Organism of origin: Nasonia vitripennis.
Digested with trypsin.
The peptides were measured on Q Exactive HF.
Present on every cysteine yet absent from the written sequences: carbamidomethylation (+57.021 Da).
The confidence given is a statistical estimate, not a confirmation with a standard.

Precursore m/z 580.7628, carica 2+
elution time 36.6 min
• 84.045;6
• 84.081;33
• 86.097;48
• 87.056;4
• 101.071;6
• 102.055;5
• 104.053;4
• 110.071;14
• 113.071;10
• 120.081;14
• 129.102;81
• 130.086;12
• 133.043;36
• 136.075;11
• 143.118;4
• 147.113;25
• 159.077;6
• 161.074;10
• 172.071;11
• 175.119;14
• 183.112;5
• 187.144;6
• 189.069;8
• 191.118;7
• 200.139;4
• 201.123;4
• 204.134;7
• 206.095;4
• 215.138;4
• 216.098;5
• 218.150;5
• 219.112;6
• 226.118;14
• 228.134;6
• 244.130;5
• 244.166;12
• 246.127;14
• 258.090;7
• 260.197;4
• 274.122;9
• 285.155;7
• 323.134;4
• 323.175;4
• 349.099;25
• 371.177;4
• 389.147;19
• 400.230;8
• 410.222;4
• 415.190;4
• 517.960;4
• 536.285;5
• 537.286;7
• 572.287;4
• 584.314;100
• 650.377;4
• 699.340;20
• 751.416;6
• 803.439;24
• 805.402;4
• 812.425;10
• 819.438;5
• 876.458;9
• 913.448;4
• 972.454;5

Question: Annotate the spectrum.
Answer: 86.097 immonium L/I, 104.053 immonium M, 133.043 immonium C(cam), 161.074 a2, 175.119 y1, 189.069 b2, 226.118 int PGA, 349.099 b3, 389.147 int CLD, 400.230 y4, 584.314 y6, 699.340 y7, 812.425 y8, 972.454 y9

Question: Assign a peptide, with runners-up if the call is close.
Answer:
1) GMCLDPSPGAR (confidence 0.99)